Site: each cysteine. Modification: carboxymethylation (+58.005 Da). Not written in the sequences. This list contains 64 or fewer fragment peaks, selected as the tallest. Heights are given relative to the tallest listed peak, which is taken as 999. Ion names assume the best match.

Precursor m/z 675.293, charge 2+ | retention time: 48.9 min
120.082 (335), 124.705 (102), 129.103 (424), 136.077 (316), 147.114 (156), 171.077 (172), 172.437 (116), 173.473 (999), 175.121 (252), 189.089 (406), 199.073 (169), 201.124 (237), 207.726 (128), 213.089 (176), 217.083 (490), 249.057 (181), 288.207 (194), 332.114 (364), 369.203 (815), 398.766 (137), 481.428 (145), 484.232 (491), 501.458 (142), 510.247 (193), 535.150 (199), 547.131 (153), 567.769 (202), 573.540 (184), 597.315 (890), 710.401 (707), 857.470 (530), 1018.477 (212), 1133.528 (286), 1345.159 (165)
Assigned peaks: 175.121 y1 +R, 369.203 y3 +HG, 484.232 y4 +D, 597.315 y5 +L, 710.401 y6 +I, 857.470 y7 +F, 217.083 b2 +SE, 332.114 b3 +D, 199.073 b2-18, 189.089 a2, 120.082 imm F
Candidates, best first:
1. SEDCFILDHGR 0.99
Monoisotopic mass: 1348.5718 Da; Explained intensity: 51%; Bonds covered: 8 of 10; Observed mass: 1348.571 Da

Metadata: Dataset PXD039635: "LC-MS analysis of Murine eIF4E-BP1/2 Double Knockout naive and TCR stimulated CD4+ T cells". Material from Mus musculus was analysed. Sample conditions: material: CD4+ T cells. The proteins underwent trypsin digestion. The peptides were measured on Orbitrap Fusion.